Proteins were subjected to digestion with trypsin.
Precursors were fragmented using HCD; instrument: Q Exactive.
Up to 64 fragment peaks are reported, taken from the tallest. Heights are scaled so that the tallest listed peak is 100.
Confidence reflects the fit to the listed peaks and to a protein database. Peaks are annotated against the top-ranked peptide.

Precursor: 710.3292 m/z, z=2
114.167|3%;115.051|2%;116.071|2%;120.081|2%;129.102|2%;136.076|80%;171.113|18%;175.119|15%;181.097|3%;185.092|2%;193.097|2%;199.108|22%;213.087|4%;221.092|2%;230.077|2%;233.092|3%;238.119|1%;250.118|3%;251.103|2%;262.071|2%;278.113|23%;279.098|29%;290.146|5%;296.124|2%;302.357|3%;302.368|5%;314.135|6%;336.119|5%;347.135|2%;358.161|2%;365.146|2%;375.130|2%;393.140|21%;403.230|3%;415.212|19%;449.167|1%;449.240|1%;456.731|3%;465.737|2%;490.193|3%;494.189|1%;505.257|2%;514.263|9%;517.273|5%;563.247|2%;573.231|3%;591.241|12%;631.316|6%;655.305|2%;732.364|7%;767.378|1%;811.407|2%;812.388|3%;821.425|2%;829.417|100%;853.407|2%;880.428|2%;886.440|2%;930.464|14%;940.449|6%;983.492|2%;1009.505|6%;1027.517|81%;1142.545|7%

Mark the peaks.
115.05 -> b2, 136.08 -> Y immonium, 171.11 -> PT-CO internal, 175.12 -> y1, 181.10 -> PT-H2O internal, 185.09 -> DP-CO internal, 193.10 -> GY-CO internal, 199.11 -> PT internal, 213.09 -> DP internal, 221.09 -> GY internal, 250.12 -> a3, 251.10 -> YD-CO internal, 278.11 -> b3, 279.10 -> YD internal, 290.15 -> y2, 296.12 -> DPT-H2O internal, 314.14 -> DPT internal, 336.12 -> GYD internal, 365.15 -> a4, 375.13 -> b4-H2O, 393.14 -> b4, 403.23 -> y3, 415.21 -> y7++, 456.73 -> y8-H2O++, 465.74 -> y8++, 490.19 -> b5, 505.26 -> y9-H2O++, 514.26 -> y9++, 517.27 -> y4, 563.25 -> a6, 573.23 -> b6-H2O, 591.24 -> b6, 631.32 -> y5, 655.31 -> PTNNID internal, 732.36 -> y6, 811.41 -> y7-H2O, 812.39 -> y7-NH3, 829.42 -> y7, 930.46 -> y8, 1009.51 -> y9-H2O, 1027.52 -> y9, 1142.55 -> y10

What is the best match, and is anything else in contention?
GGYDPTPTNNIDR, confident, 99%

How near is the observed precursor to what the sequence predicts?
Calculation gives m/z 710.3286, hence an error of +0.9 ppm.

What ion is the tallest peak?
Peak m/z 829.417 -> y7: the last 7 residues (PTNNIDR), charge 1+.

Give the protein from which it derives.
Transporter (JBJ86_07890, A0A128XDU8), residues 397 to 409 (shared; other genes: 1).

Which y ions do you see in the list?
y1, y2, y3, y4, y5, y6, y7, y8, y9 and y10.